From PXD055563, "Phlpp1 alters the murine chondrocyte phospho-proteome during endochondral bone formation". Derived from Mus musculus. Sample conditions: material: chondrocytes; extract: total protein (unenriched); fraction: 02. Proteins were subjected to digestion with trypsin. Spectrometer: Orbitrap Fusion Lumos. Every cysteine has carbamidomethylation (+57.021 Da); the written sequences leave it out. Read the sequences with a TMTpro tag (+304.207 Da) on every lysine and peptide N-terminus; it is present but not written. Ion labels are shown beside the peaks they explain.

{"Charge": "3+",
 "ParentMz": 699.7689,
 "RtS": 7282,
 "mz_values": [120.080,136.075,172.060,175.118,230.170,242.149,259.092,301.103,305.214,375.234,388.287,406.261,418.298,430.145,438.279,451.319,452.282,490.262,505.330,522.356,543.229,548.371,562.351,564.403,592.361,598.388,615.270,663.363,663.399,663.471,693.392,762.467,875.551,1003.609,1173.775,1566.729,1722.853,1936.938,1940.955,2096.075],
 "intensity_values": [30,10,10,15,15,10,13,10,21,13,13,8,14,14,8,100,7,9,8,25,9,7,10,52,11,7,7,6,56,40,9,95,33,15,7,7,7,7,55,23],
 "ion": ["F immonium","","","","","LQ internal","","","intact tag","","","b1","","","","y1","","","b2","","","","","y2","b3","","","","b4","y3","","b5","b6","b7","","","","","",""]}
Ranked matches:
1) TVSAVLQFGNIVLK [0.99]
Molecular formula: C85[13C]14H167N19[15N]4O25 | Theoretical neutral mass: 2096.2855 Da | Protein match: Myosin-14 (Myh14, Q6URW6) | Taxon: Mus musculus | Neutral mass: 2096.285 Da